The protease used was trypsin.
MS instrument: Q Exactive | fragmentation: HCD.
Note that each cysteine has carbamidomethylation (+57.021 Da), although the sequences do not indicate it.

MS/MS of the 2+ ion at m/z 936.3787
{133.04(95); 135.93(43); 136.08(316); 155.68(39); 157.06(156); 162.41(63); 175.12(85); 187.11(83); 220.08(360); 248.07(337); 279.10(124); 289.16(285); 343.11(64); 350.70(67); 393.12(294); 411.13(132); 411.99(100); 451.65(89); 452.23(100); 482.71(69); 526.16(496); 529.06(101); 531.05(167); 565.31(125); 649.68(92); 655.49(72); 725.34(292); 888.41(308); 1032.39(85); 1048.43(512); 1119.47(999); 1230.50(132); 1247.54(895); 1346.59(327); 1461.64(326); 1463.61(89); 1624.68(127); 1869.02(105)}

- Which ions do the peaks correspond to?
  y1 +R at 175.12, y3 +GG at 289.16, y4 +Y at 452.23, y5 +L at 565.31, y6 +C at 725.34, y7 +Y at 888.41, y8 +C at 1048.43, y9 +A at 1119.47, y10 +Q at 1247.54, y11 +V at 1346.59, y12 +D at 1461.64, y13 +Y at 1624.68, b2 +CS at 248.07, b3 +Y at 411.13, b4 +D at 526.16, y10-NH3 at 1230.50, b3-H2O at 393.12, a1 at 133.04, a2 at 220.08, int(YD) at 279.10, immonium Y at 136.08

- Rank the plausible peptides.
  CSYDVQACYCLYGGR, very strong

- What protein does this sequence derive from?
  LOW QUALITY PROTEIN: mucin-2 (LOC106592222, A0ABM3CDV4), residues 1236 to 1250 (not unique: other genes encoding it, 1).